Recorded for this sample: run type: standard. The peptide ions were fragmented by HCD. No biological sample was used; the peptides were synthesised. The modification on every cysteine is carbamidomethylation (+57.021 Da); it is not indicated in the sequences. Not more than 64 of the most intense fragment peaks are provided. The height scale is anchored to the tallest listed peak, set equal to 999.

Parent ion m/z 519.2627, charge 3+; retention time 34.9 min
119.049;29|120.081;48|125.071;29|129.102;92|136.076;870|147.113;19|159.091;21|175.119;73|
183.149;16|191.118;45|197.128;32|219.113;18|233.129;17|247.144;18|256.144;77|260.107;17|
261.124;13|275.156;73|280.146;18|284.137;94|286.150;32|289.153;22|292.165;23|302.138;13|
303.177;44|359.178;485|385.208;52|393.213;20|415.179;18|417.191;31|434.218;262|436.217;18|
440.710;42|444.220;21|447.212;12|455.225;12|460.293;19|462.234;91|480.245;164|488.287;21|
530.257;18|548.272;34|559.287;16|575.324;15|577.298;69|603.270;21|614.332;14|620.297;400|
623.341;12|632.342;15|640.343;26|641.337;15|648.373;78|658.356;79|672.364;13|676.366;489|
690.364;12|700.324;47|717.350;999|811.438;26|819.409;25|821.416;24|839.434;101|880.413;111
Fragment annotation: y1 +R at 175.12; y2 +Q at 303.18; y3 +M at 434.22; y4 +W at 620.30; y5 +P at 717.35; y5 2+ at 359.18; y6 +Y at 880.41; y6 2+ at 440.71; b2 +KY at 292.17; b3 +T at 393.21; b4 +S at 480.25; b5 +P at 577.30; b5 2+ at 289.15; b6 +V at 676.37; b7 +Y at 839.43; y2-NH3 at 286.15; y3-NH3 at 417.19; y4-NH3 at 603.27; y4-NH3 2+ at 302.14; y5-NH3 at 700.32; y8-NH3 2+ at 530.26; b4-H2O at 462.23; b5-H2O at 559.29; b5-H2O 2+ at 280.15; b6-H2O at 658.36; b7-H2O at 821.42; a6 at 648.37; a7 at 811.44; int. PV at 197.13; int. YP-CO at 233.13; int. PW-CO at 256.14; int. MQ at 260.11; int. YP at 261.12; int. PW at 284.14; int. TSPV at 385.21; int. PWM at 415.18; immonium Y at 136.08; immonium W at 159.09
Matches:
1. KYTSPVYPWMQR [very strong]
Formula: C73H106N18O18S
Calculated monoisotopic mass: 1554.7653 Da
Error: +0.6 ppm
Precursor neutral mass: 1554.766 Da
Stretches of unproven order: K1-Y2